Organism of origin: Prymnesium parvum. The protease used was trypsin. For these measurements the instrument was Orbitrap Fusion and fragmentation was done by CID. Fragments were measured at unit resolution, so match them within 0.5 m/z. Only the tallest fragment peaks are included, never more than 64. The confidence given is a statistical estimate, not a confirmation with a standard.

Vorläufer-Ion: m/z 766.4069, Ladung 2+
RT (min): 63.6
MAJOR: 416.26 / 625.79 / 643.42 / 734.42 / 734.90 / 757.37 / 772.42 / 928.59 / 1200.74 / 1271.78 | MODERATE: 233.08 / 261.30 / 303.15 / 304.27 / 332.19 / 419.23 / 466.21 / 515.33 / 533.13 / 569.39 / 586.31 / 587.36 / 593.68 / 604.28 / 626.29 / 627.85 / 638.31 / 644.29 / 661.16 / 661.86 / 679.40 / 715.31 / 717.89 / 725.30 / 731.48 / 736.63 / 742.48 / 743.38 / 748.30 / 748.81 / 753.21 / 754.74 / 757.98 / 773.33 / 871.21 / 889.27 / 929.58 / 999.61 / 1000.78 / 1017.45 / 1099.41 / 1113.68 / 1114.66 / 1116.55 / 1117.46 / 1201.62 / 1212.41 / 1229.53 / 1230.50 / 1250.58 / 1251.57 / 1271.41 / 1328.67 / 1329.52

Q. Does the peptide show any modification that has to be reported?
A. Yes. Modification list: oxidation on M1.

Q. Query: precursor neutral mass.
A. First m/z − 1.00728, then × 2: 1530.799 Da.

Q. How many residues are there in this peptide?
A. It has 16 residues.

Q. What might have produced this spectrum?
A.
  M[+15.9949]IASNAGVEGAVIVGK (0.99)

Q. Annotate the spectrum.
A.
a2	233.08
y3	303.15
b3	332.19
y4	416.26
b4	419.23
y5	515.33
b5	533.13
y6-17	569.39
b6-18	586.31
b6-17	587.36
b6	604.28
y7	643.42
b8-17	743.38
parent-18(2+)	757.37
y8	772.42
y8 iso1	773.33
y10	928.59
y10 iso1	929.58
y11	999.61
y11 iso1	1000.78
b11	1017.45
y12	1113.68
y12 iso1	1114.66
b12	1116.55
b12 iso1	1117.46
y13	1200.74
y13 iso1	1201.62
b13	1229.53
y14	1271.78
b14	1328.67
b14 iso1	1329.52

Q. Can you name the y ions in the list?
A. y3, y4, y5, y7, y8, y10, y11, y12, y13 and y14.

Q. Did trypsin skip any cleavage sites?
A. None present.

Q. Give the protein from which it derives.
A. Uncharacterized protein (AB1Y20_020733, A0AB34JW33), residues 477 to 492.

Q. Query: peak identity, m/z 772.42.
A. The peak at m/z 772.42 belongs to y8, i.e. the last 8 residues (EGAVIVGK), charge 1+.